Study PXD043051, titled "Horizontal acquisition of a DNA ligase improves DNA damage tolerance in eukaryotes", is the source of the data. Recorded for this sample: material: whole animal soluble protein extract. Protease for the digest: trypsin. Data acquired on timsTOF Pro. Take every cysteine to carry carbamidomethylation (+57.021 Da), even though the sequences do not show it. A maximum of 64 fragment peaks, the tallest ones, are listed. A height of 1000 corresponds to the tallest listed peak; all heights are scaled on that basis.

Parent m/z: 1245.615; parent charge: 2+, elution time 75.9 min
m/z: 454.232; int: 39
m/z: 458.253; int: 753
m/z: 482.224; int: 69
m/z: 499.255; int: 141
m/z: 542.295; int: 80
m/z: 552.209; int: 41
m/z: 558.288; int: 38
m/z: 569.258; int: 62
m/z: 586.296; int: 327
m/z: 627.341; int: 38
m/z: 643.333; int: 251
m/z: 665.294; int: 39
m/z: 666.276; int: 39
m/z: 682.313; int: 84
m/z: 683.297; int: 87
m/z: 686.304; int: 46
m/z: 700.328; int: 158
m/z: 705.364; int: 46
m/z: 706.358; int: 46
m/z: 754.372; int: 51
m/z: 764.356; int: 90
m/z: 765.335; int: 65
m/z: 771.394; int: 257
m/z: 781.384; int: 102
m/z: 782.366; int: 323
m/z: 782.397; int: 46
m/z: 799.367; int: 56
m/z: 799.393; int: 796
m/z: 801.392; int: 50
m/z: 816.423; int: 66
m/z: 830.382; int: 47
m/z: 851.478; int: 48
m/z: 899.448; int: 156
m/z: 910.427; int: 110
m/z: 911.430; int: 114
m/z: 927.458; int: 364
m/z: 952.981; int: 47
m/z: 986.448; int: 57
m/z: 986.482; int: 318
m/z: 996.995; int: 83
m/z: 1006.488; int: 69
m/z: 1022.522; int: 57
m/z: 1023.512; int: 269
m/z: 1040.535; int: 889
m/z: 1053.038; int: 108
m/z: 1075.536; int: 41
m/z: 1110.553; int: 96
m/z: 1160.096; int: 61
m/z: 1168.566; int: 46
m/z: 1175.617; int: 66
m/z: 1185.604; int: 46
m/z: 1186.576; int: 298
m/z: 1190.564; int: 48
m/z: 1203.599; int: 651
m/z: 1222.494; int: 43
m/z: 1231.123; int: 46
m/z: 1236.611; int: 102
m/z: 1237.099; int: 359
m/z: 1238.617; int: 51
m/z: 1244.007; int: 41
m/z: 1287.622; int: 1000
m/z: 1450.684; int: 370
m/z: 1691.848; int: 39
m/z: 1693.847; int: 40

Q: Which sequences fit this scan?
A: GDLN[+0.9840]LADVQIYPGFSQQGQPWR
Certainty: 0.95

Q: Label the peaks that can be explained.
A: 1287.622 is y11; 1040.535 is b10; 799.393 is b8; 458.253 is y3; 1203.599 is b11; 1450.684 is y12; 927.458 is b9; 1237.099 is prec-NH3^2+; 782.366 is b8-NH3; 986.482 is y8; 1186.576 is b11-NH3; 1023.512 is b10-NH3; 771.394 is y6; 643.333 is y5; 700.328 is b7; 899.448 is y7; 911.430 is b9-NH3 M+1; 910.427 is b9-NH3; 781.384 is b8-H2O; 1236.611 is prec-H2O^2+; 683.297 is b7-NH3; 682.313 is b7-H2O; 1022.522 is b10-H2O; 754.372 is y6-NH3; 1190.564 is y10; 1185.604 is b11-H2O; 782.397 is y13^2+; 1691.848 is y14

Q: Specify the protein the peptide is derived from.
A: Galectin (EDS130_LOCUS32079, A0A815FGD0, Adineta ricciae), residues 128 to 149; number of other genes with the same peptide: 1.

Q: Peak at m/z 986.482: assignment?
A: mz=986.482; ion=y8; description=the last 8 residues (SQQGQPWR), charge 1+

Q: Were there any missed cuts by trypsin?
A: Count: 0.

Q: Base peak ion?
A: Ion: y11. m/z: 1287.622. Corresponds to the last 11 residues (PGFSQQGQPWR), charge 1+.